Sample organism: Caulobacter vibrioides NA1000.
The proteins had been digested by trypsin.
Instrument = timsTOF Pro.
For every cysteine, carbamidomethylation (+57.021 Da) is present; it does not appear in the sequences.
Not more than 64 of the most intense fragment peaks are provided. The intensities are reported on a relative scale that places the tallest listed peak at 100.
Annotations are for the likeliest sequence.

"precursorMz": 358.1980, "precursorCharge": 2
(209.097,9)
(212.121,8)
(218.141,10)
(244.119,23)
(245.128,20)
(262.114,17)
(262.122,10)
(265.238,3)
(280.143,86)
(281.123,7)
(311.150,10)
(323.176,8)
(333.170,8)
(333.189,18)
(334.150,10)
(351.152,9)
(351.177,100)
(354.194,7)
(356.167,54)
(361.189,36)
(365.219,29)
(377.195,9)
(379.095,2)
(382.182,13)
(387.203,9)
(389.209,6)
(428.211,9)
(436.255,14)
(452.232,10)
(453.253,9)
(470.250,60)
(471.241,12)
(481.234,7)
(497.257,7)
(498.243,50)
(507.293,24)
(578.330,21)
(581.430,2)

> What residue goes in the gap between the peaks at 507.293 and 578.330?
Observed 71.037, residue mass 71.037, matched to alanine (A).

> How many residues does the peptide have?
It contains 7 residues.

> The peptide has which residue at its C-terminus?
K = lysine.

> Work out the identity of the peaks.
280.143 is b3 | 333.170 is b4-H2O | 351.177 is b4 | 361.189 is int AAAF | 365.219 is y3 | 436.255 is y4 | 470.250 is a5 | 498.243 is b5 | 507.293 is y5 | 578.330 is y6

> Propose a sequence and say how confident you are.
1. HAAAFAK	0.99

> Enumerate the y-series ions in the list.
y3, y4, y5 and y6.

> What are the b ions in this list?
b3, b4 and b5.

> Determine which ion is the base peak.
Ion b4 is the peak at m/z 351.177: the first 4 residues (HAAA), charge 1+.